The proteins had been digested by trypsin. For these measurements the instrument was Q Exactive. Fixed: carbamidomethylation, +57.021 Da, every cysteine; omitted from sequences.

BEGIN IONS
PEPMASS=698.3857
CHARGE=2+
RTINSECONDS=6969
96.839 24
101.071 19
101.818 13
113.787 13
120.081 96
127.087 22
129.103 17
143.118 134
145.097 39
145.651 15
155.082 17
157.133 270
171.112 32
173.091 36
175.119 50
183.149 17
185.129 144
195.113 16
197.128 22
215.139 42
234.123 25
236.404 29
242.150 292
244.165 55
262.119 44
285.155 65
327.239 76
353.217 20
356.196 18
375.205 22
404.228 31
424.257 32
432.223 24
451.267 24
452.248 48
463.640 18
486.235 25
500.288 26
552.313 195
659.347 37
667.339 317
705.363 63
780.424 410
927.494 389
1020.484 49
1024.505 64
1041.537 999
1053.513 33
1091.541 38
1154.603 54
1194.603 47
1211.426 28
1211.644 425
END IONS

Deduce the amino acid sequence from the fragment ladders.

The precursor m/z of 698.3857 at charge 2+ translates to a neutral mass of 1394.757 Da.

Reading the y ions from the C-terminus, with water plus a proton (19.018) as the start:
y1 175.119: +156.101 = R
y3 451.267: +276.148 = possibly L/I + Y (order not shown)
y4 552.313: +101.046 = T
y5 667.339: +115.026 = D
y6 780.424: +113.085 = L/I
y7 927.494: +147.070 = F
y8 1041.537: +114.043 = N
y10 1211.644: +170.107 = possibly A + V, or G + L/I (order not shown)
Subtract the last y ion from the whole peptide (MH+): 184.12 = possibly A + L/I (order not shown)

b series (read from the N-terminus; start 1.007, a proton):
b2 185.129: +184.122 = possibly A + L/I (order not shown)
b3 242.150: +57.021 = G

Given the precursor mass, the b ion at 242.150 and the y ion at 1041.537 break bonds that are 113.08 apart: L/I

Reading, N- to C-terminus: [gap 184.122]GLNFLDT[gap 276.148]R (unresolved stretches are given as masses). Any L could be I.

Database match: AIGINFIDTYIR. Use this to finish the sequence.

184.122 Da is AI, whose residues add up to 184.121.
276.148 Da is YI, whose residues add up to 276.147.
The peptide's calculated mass is 1394.756 Da.

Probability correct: 0.99
Ion assignments: imm(F) 120.081, IG-28 internal 143.118, a2 157.133, IG internal 171.112, y1 175.119, b2 185.129, NF-28 internal 234.123, b3 242.150, NF internal 262.119, GIN internal 285.155, INF internal 375.205, GINF internal 432.223, y3 451.267, b5-17 452.248, y4 552.313, y5 667.339, y6 780.424, y7 927.494, y8-17 1024.505, y8 1041.537, b10-17 1091.541, y10-17 1194.603, y10 1211.644